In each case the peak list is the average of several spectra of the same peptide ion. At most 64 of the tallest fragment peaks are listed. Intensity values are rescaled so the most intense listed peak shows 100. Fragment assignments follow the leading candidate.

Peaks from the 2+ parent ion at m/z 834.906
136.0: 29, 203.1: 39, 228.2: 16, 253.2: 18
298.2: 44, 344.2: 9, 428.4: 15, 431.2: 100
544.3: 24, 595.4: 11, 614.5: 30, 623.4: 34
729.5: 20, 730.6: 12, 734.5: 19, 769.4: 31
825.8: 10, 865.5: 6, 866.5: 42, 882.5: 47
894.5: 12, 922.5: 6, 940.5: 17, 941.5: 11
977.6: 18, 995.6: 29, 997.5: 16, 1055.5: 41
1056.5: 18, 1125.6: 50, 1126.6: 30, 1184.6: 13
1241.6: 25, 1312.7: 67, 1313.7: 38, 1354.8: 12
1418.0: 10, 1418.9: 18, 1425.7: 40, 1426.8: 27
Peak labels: y_4 = 428.4; y_5 = 614.5; y_6 = 729.5; y_7 = 866.5; y_9 = 1125.6; b_2 = 203.1; b_4 = 431.2; b_5 = 544.3; b_8 = 940.5; b_9 = 1055.5; b_10 = 1241.6; b_11 = 1312.7; b_12 = 1425.7; y_8-NH3 = 977.6; b_3-H2O = 298.2; b_8-H2O = 922.5; precursor-H2O²⁺ = 825.8; y_6 13C = 730.6; b_8 13C = 941.5; b_9 13C = 1056.5; y_9 13C = 1126.6; b_11 13C = 1313.7; b_12 13C = 1426.8
Proposed sequence: DSLDIMQHDWALPK (prob. 99%)
Mods: none

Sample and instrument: The sample is from Zea mays. Which fragmentation method? HCD. Fragments were measured at unit resolution, so match them within 0.5 m/z.